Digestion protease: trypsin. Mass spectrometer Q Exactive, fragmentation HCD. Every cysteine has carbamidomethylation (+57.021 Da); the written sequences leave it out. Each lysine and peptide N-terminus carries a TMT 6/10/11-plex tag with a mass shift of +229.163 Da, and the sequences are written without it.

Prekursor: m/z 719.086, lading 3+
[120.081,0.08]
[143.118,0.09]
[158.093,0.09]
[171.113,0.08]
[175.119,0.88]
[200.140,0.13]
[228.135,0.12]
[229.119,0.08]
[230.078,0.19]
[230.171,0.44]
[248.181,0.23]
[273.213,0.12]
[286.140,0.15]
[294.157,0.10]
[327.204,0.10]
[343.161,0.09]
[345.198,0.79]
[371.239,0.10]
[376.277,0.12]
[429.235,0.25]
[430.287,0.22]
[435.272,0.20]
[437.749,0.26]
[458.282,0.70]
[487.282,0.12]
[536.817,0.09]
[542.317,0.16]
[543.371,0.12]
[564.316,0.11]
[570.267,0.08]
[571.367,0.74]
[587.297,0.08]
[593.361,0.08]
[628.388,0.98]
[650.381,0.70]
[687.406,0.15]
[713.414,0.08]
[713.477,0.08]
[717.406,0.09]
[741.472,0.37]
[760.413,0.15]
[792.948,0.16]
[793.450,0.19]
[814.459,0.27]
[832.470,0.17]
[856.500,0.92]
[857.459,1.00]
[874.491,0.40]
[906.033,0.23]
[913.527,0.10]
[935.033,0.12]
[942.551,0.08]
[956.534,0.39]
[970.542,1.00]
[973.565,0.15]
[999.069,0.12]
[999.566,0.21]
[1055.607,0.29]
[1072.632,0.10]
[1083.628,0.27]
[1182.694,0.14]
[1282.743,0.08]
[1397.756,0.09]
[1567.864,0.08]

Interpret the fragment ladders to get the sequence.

Neutral mass 2154.236 Da (precursor m/z 719.086, 3+).

Stepping through the y ions from the C-terminus, beginning from water plus a proton (19.018):
y1 175.119: +156.101 = R
y3 435.272: +260.153 = a gap that could be F + L/I
y4 564.316: +129.044 = E
y? 874.491: +310.175 = a gap (residues unknown)
y? 973.565: +99.074 = V
y? 1072.632: +99.067 = V
Gap from the last y ion to MH+: 1082.61 = a gap (residues unknown)

Take a proton (1.007) as the start and read the b series from the N-terminus:
b1 345.198: +344.191 = D with the terminal +229.16
b2 458.282: +113.084 = L/I
b3 571.367: +113.085 = L/I
b4 628.388: +57.021 = G
b5 741.472: +113.084 = L/I
b6 856.500: +115.028 = D
b7 970.542: +114.042 = N
b8 1083.628: +113.086 = L/I
b9 1182.694: +99.066 = V

Sequence with mass gaps: DLLGLDNLVV[310.175]E[260.153]R. L is written for L/I.

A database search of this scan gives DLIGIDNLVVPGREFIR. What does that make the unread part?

310.175: PGR, 310.175 by calculation
260.153: FI, 260.152 by calculation
Its calculated mass is 2154.236 Da, and the precursor gives 2154.236.

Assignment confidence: secure
Marked peaks:
120.081 → imm(F)
143.118 → int(IG-CO)
158.093 → y1-NH3
171.113 → int(IG)
175.119 → y1
200.140 → int(NL-CO)
228.135 → int(NL)
229.119 → int(ID)
230.078 → int(DN)
230.171 → tag ion
286.140 → int(GID)
327.204 → int(NLV)
343.161 → int(IDN)
345.198 → b1
429.235 → y7-NH3++
430.287 → a2
435.272 → y3
437.749 → y7++
458.282 → b2
487.282 → y8++
536.817 → y9++
543.371 → a3
564.316 → y4
571.367 → b3
587.297 → int(PGREF)
593.361 → y10++
628.388 → b4
650.381 → y11++
713.414 → precursor-NH3+++
713.477 → a5
741.472 → b5
760.413 → y6-NH3
792.948 → y14++
793.450 → y14++ isotope
856.500 → b6
857.459 → y7-NH3
874.491 → y7
906.033 → y16++
942.551 → a7
956.534 → y8-NH3
970.542 → b7
973.565 → y8
1055.607 → y9-NH3
1072.632 → y9
1083.628 → b8
1182.694 → b9
1397.756 → y12-NH3
1567.864 → y14-NH3